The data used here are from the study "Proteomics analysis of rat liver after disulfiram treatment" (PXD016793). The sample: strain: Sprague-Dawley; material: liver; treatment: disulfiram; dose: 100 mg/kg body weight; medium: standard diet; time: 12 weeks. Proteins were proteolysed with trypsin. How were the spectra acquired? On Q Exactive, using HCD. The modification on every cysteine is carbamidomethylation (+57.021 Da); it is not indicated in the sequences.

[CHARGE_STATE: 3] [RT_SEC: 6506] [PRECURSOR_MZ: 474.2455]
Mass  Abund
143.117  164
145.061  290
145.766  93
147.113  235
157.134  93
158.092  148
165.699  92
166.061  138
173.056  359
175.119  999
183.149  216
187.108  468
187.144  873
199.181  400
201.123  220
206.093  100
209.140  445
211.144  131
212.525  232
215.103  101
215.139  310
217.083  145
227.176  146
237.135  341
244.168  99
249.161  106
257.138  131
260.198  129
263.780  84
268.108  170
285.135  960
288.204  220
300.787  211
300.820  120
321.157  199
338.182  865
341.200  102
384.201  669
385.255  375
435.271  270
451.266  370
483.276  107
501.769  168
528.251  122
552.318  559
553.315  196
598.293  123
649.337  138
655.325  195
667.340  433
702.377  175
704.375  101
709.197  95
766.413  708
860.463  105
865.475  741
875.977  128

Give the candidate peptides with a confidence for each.
GDVFHVVDTLYR, 99%

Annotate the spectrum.
175.119 -> y1, 338.182 -> y2, 865.475 -> y7, 766.413 -> y6, 384.201 -> internal VFH, 552.318 -> y4, 667.340 -> y5, 451.266 -> y3, 173.056 -> b2, 145.061 -> a2, 321.157 -> y2-NH3, 655.325 -> b6, 501.769 -> y8++, 158.092 -> y1-NH3, 649.337 -> y5-H2O

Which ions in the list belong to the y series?
y1, y2, y3, y4, y5, y6, y7 and y8.

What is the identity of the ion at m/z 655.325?
For m/z 655.325, the assignment is b6: the first 6 residues (GDVFHV), charge 1+.

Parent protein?
Tight junction protein 3 (Tjp3, D3Z8G7), residues 496 to 507.

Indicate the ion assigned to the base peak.
Peak at m/z 175.119, assigned y1: the last residue (R), charge 1+.